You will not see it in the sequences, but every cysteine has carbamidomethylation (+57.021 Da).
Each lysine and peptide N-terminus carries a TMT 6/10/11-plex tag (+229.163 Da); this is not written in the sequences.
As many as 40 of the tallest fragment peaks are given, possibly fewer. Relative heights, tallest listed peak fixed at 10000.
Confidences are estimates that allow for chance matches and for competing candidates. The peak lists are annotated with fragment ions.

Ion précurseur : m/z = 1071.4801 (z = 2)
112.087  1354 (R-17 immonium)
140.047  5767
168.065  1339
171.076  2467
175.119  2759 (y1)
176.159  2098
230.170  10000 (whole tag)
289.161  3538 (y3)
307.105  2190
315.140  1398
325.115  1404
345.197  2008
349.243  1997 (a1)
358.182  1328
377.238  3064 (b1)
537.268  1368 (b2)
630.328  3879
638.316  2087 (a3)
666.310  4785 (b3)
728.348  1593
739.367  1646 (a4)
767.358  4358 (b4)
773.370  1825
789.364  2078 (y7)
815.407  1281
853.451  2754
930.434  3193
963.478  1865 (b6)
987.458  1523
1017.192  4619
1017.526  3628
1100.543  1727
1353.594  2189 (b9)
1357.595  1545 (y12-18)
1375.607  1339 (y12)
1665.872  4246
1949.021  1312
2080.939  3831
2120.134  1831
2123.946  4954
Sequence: FCETPVCTEP[Oxidation]CLNGGR, 0.40
Measured neutral mass: 2140.946 Da

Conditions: Organism(s): Nematostella vectensis. Recorded for this sample: material: decellularized mesoglea (extracellular matrix). The digest was prepared with trypsin. Analysis was carried out on Q Exactive.